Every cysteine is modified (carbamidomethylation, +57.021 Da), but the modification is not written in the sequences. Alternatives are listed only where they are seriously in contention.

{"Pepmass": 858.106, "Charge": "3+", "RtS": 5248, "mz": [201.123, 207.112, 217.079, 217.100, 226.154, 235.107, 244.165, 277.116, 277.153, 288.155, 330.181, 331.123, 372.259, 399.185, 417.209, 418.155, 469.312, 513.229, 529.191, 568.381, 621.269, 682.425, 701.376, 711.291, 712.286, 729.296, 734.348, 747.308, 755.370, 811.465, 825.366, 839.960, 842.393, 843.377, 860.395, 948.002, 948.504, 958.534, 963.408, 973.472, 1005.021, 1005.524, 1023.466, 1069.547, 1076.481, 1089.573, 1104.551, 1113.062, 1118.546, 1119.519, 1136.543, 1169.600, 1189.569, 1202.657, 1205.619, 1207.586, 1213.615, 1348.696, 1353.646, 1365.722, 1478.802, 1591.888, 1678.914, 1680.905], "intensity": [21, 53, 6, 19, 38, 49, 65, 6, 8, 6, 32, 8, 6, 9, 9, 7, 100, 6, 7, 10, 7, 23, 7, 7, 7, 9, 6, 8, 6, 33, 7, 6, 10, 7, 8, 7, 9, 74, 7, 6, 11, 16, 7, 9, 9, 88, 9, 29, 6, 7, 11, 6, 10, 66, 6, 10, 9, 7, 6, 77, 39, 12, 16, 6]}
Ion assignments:
ion	m/z
y2 +PK	244.17
y3 +K	372.26
y4 +P	469.31
y5 +V	568.38
y6 +N	682.43
y7 +E	811.47
y8 +F	958.53
y9 +M	1089.57
y10 +L	1202.66
y11 +Y	1365.72
y12 +L	1478.80
y13 +L	1591.89
y14 +S	1678.91
y14++	839.96
y16++ +SE	948.00
y17++ +N	1005.02
y18++ +E	1069.55
y19++ +S	1113.06
y20++ +L	1169.60
b2 +FS	235.11
b11	1207.59
y2-H2O	226.15
y11-NH3	1348.70
y19-NH3++	1104.55
b2-H2O	217.10
b3-H2O	330.18
b4-H2O	417.21
b9-H2O	963.41
b10-H2O	1076.48
b11-H2O	1189.57
a2	207.11
internal-SL	201.12
internal-FE	277.12
internal-LY	277.15
internal-SLS	288.16
internal-SEN	331.12
internal-SENS	418.16
y16++ iso1	948.50
y17++ iso1	1005.52
Best hit: FSLSENSESLLYLMFENVPKPK, probability 0.99
Formula: C118H182N26O36S
Bond coverage: 18 of 21
Source protein: Presequence protease, mitochondrial (100120144, A0A7M7G4T9)
Organism: Nasonia vitripennis
Residues the ladder does not order: F1-S2, S7-E8, P21-K22

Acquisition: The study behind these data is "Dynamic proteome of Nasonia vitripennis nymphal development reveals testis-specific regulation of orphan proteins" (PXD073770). The origin of the sample is Nasonia vitripennis. Protease: trypsin. Instrument = Q Exactive HF.